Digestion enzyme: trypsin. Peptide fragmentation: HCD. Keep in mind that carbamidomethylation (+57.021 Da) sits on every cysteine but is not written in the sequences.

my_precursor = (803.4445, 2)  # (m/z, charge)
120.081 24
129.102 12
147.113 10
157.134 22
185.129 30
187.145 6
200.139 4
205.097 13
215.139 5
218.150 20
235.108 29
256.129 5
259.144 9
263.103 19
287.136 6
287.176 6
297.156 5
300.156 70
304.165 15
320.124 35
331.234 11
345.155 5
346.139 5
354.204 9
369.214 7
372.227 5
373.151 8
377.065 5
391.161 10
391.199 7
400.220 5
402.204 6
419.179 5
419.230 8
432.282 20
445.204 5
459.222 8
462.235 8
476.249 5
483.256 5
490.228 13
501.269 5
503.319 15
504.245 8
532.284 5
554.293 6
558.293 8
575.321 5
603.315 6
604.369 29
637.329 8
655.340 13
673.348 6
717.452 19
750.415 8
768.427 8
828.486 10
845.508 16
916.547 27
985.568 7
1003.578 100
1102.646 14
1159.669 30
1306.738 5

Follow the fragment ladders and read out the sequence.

With a charge of 2+, the precursor at m/z 803.4445 amounts to 1604.874 Da as a neutral molecule.

y-ion ladder, read starting at the C-terminus, from H2O plus a proton (19.018):
y1 147.113: +128.095 = K
y2 218.150: +71.037 = A
y3 331.234: +113.084 = L/I
y4 432.282: +101.048 = T
y5 503.319: +71.037 = A
y6 604.369: +101.050 = T
y7 717.452: +113.083 = L/I
y8 845.508: +128.056 = Q
y9 916.547: +71.039 = A
y10 1003.578: +87.031 = S
y11 1102.646: +99.068 = V
y12 1159.669: +57.023 = G
y13 1306.738: +147.069 = F
Delta mass, final y ion to intact peptide (MH+): 299.14 = tentatively L/I + W, order unknown

b series, read from the N-terminus, starting from a proton (1.007):
b2 185.129: +184.122 = tentatively A + L/I, order unknown
b3 300.156: +115.027 = D
b5 504.245: +204.089 = tentatively F + G, order unknown
b6 603.315: +99.070 = V

Together the steps give <184.122>DFGVSAQLTATLAK, with each open stretch written as its mass. Any L could be I.

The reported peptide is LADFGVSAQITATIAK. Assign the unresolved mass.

The gap of 184.122 is LA, calculated 184.121.
Its calculated mass is 1604.877 Da, and the precursor gives 1604.874.

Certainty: firm, 99%
Annotated peaks:
| m/z | ion |
|---|---|
| 147.11 | y1 |
| 218.15 | y2 |
| 331.23 | y3 |
| 432.28 | y4 |
| 503.32 | y5 |
| 604.37 | y6 |
| 717.45 | y7 |
| 845.51 | y8 |
| 916.55 | y9 |
| 1003.58 | y10 |
| 1102.65 | y11 |
| 1159.67 | y12 |
| 1306.74 | y13 |
| 185.13 | b2 |
| 300.16 | b3 |
| 504.25 | b5 |
| 603.32 | b6 |
| 129.10 | y1-H2O |
| 200.14 | y2-H2O |
| 828.49 | y8-NH3 |
| 985.57 | y10-H2O |
| 157.13 | a2 |
| 476.25 | a5 |
| 575.32 | a6 |
| 187.15 | IT-CO internal |
| 205.10 | FG internal |
| 215.14 | IT internal |
| 235.11 | DF-CO internal |
| 263.10 | DF internal |
| 287.14 | SAQ internal |
| 304.17 | FGV internal |
| 320.12 | DFG internal |
| 391.16 | ADFG internal |
| 391.20 | FGVS internal |
| 400.22 | SAQI internal |
| 120.08 | imm(F) |